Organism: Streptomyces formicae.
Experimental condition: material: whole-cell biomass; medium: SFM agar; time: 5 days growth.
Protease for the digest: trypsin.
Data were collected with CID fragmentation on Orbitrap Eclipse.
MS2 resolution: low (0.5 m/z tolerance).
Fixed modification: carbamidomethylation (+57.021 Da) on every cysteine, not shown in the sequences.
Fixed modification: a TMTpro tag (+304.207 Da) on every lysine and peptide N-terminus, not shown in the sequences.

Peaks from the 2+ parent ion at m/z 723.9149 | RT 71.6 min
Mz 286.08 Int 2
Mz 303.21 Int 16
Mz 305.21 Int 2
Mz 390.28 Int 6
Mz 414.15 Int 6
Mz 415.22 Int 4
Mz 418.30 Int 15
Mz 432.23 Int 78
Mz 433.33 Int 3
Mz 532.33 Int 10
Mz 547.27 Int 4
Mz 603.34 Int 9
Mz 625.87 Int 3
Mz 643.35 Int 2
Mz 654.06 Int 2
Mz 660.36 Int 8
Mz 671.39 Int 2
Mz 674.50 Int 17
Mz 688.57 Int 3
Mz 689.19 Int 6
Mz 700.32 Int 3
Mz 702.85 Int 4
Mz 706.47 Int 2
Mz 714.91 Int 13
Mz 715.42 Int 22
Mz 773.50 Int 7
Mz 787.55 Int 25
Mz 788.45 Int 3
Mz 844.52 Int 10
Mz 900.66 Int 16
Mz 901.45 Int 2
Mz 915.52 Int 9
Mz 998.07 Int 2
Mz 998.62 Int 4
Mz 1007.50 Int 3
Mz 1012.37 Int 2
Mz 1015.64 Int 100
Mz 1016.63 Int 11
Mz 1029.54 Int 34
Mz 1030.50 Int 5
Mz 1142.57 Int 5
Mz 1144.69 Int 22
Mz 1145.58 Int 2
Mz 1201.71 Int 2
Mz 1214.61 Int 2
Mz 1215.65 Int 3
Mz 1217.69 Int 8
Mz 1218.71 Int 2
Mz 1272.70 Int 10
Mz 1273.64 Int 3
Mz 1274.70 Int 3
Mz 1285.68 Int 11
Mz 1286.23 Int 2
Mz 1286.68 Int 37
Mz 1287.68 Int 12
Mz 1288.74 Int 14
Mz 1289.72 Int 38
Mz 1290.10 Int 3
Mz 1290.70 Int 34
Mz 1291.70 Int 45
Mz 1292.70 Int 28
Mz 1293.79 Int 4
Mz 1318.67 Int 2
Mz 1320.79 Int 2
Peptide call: LNAAILDEGAR
Match probability: 0.99
Modified residues: only the fixed ones
Explained intensity: 58%
Neutral mass: 1445.815 Da
Residues the ladder does not order: none
Interpreted peaks: 303.21 is y3; 432.23 is y4; 547.27 is y5; 660.36 is y6; 773.50 is y7; 844.52 is y8; 915.52 is y9; 1029.54 is y10; 418.30 is b1; 532.33 is b2; 603.34 is b3; 674.50 is b4; 787.55 is b5; 900.66 is b6; 1015.64 is b7; 1144.69 is b8; 1201.71 is b9; 1272.70 is b10; 643.35 is y6-NH3; 998.62 is b7-NH3; 390.28 is a1; 714.91 is precursor-H2O^2; 433.33 is y4 M+1; 788.45 is b5 M+1; 1016.63 is b7 M+1; 1030.50 is y10 M+1; 1145.58 is b8 M+1; 1273.64 is b10 M+1